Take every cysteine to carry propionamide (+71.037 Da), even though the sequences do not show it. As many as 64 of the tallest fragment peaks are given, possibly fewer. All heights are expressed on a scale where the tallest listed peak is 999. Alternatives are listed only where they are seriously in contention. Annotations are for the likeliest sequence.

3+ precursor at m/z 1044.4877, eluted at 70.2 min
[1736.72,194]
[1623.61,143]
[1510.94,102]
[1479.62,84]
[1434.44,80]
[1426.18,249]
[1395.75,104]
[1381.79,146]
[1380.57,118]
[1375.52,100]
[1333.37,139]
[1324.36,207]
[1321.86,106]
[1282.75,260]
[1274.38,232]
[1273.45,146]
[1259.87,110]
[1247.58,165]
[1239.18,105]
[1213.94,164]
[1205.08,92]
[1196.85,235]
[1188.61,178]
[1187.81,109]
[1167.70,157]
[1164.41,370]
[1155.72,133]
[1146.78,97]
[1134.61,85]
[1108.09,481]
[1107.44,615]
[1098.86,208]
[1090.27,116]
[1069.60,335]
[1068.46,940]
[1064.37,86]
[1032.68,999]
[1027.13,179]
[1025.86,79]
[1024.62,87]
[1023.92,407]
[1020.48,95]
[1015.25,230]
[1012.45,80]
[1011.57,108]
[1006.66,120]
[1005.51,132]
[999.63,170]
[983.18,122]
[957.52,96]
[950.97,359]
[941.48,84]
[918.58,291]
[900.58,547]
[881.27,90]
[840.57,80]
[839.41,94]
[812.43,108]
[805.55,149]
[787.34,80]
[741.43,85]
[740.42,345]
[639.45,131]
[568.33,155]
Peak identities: 568.33 [y(4)], 639.45 [y(5) +A], 740.42 [y(6) +T], 839.41 [y(7) +V], 1011.57 [y(9) +GD], 1068.46 [y(10) +G], 1167.70 [y(11) +V], 1395.75 [y(13) +NN], 999.63 [y(18)(2+)], 1064.37 [y(19)(2+) +E], 1107.44 [y(20)(2+) +S], 1164.41 [y(21)(2+) +L], 1213.94 [y(22)(2+) +V], 1434.44 [y(26)(2+)], 805.55 [b(7)], 918.58 [b(8) +L], 1005.51 [b(9) +S], 1134.61 [b(10) +E], 1623.61 [b(14)], 812.43 [b(14)(2+)], 1736.72 [b(15) +L], 983.18 [b(17)(2+) +NN], 1032.68 [b(18)(2+) +V], 1196.85 [b(22)(2+)], 1282.75 [b(24)(2+) +TA], 1333.37 [b(25)(2+) +T], 1479.62 [b(27)(2+) +YE], 787.34 [b(7)-H2O], 900.58 [b(8)-H2O], 1023.92 [b(18)-H2O(2+)], 1187.81 [b(22)-H2O(2+)], 1324.36 [b(25)-H2O(2+)], 741.43 [y(6)+i], 1012.45 [y(9)+i], 1069.60 [y(10)+i]
Top hit: TYPESQVLSEM(+15.99)DNLLNNVGGDVTATYER 0.99
Molecular formula: C132H207N35O51S
Intensity explained: 65%
Bond coverage: 17 of 27
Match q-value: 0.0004

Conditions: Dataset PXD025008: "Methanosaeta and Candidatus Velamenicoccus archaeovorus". Sample conditions: run type: fraction series; organism: Methanosaeta and Candidatus Velamenicoccus archaeovorus (enrichment culture); material: cells; medium: methanogenic medium with limonene as carbon source; fraction: gel slice 01. Cleavage enzyme: trypsin. Instrument: LTQ Orbitrap Velos (fragmentation by CID). Fragment masses are of low resolution, good to about 0.5 m/z.